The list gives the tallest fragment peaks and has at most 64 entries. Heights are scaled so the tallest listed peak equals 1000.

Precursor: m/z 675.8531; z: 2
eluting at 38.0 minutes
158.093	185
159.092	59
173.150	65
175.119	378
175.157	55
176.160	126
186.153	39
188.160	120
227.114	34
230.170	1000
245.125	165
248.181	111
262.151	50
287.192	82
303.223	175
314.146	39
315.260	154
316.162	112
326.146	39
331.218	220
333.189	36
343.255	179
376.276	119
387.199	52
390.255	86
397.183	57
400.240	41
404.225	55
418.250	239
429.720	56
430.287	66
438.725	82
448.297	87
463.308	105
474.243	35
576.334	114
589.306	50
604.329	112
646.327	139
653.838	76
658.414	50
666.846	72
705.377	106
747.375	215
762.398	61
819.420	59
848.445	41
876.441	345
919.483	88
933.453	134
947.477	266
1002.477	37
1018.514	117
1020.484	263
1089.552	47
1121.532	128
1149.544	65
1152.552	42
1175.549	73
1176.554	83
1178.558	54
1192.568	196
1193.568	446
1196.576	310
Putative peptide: (tmt)-TSWTGGGAAASR
Estimated probability: 99%
Molecular formula: C54[13C]4H92N17[15N]O19; Theoretical neutral mass: 1349.6891 Da; Precursor error: +1.9 ppm; Intensity explained: 62%; Bond coverage: 11 of 11; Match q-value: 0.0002
Labelled peaks:
* 175.119 = y1
* 262.151 = y2
* 333.189 = y3
* 404.225 = y4
* 589.306 = y7
* 646.327 = y8
* 747.375 = y9
* 933.453 = y10
* 1020.484 = y11
* 331.218 = b1
* 418.250 = b2
* 604.329 = b3
* 705.377 = b4
* 762.398 = b5
* 819.420 = b6
* 876.441 = b7
* 947.477 = b8
* 1018.514 = b9
* 1089.552 = b10
* 158.093 = y1-NH3
* 245.125 = y2-NH3
* 316.162 = y3-NH3
* 387.199 = y4-NH3
* 1002.477 = y11-H2O
* 400.240 = b2-H2O
* 303.223 = a1
* 390.255 = a2
* 576.334 = a3
* 848.445 = a7
* 919.483 = a8
* 666.846 = precursor-H2O^2+
* 159.092 = Imm-W
* 230.170 = cleaved tag

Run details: Source species: Mus musculus. Protease for the digest: trypsin. Recorded on Orbitrap Fusion Lumos.